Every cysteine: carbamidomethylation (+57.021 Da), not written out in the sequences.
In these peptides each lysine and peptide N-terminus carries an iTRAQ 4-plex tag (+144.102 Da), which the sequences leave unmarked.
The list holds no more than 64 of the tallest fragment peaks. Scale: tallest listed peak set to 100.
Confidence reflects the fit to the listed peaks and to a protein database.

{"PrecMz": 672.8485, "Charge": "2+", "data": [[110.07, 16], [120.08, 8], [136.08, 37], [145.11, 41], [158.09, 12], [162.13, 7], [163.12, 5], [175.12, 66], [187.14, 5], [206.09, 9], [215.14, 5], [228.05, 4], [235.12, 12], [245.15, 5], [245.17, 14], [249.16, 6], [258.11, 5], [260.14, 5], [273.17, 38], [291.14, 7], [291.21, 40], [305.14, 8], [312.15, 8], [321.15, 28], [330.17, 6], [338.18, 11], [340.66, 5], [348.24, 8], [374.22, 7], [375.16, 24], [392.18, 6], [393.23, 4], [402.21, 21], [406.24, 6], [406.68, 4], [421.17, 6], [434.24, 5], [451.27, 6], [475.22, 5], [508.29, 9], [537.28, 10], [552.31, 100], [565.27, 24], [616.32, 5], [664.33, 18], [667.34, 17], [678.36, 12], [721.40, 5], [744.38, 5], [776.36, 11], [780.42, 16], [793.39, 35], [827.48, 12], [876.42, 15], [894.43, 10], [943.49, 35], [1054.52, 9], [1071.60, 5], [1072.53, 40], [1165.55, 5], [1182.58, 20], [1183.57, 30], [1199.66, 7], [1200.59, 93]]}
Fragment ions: imm Y at 136.08, whole tag at 145.11, y1-NH3+ at 158.09, y1+ at 175.12, TL-CO internal at 187.14, TL internal at 215.14, a1+ at 245.17, b1+ at 273.17, LDT-H2O internal at 312.15, y2-NH3+ at 321.15, LDT internal at 330.17, y2+ at 338.18, a2+ at 374.22, YLD internal at 392.18, b2+ at 402.21, y3-NH3+ at 434.24, y3+ at 451.27, a3+ at 537.28, y4+ at 552.31, b3+ at 565.27, p-NH3++ at 664.33, y5+ at 667.34, b4+ at 678.36, b5-NH3+ at 776.36, y6+ at 780.42, b5+ at 793.39, b6-H2O+ at 876.42, b6+ at 894.43, y7+ at 943.49, y8-H2O+ at 1054.52, y8+ at 1072.53
Interpretation: QEYLDTLYR
How sure: very strong, 99%
Modified residues: only the fixed ones | Calculated mass: 1343.6843 Da | Error: -1.4 ppm | Backbone bonds with an ion: 8 of 8 | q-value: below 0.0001 | Source protein: Eukaryotic translation initiation factor 3 subunit E (Eif3e, P60229) | Precursor neutral mass: 1343.682 Da

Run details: organism=Mus musculus. Recorded for this sample: material: sperm; itraq mix: Cmtm4 knockout and wild type. Protease for the digest: trypsin. Measured on Q Exactive.